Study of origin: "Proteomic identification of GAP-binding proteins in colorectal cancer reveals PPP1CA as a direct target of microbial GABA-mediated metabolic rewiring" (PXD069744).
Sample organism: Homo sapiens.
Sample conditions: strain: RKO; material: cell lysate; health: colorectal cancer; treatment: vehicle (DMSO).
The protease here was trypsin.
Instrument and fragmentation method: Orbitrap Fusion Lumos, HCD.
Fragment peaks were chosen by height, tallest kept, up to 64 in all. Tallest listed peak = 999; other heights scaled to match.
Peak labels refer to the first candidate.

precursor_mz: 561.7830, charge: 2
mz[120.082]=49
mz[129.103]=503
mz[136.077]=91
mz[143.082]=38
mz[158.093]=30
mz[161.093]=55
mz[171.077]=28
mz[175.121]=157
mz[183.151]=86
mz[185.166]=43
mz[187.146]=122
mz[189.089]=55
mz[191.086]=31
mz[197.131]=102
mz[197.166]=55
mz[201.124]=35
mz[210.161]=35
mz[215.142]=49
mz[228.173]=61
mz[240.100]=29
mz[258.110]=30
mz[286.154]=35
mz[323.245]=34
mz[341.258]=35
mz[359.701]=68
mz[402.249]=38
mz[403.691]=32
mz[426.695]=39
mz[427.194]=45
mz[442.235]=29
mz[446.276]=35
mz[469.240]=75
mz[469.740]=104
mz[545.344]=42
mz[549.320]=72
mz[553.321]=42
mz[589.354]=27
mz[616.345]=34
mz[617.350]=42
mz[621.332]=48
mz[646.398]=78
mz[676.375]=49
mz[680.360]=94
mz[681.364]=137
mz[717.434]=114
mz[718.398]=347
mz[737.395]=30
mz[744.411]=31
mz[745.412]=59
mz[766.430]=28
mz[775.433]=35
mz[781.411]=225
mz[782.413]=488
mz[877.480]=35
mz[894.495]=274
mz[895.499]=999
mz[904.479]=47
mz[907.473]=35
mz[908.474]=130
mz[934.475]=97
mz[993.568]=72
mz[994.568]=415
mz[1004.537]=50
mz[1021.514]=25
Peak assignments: 175.121 [y1 +R] | 621.332 [y5] | 718.398 [y6 +P] | 359.701 [y6(2+)] | 934.475 [y8 +SQ[Deamidated]] | 1021.514 [y9 +S] | 189.089 [b2 +TS] | 158.093 [y1-NH3] | 286.154 [y2-H2O] | 171.077 [b2-H2O] | 258.110 [b3-H2O] | 161.093 [a2] | 120.082 [imm. F]
Interpretation: TSSQ[Deamidated]PGFLER
Est. probability: 98%
Calculated mass: 1121.5353 Da | Precursor mass error: +14.4 ppm | Share of listed intensity explained: 16% | Cleavages seen: 5 of 9 | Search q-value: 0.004 | From protein: Transmembrane protein 43 (TMEM43, Q9BTV4) | Taxon: Homo sapiens | Residues the ladder does not order: S3-Q4, G6-E9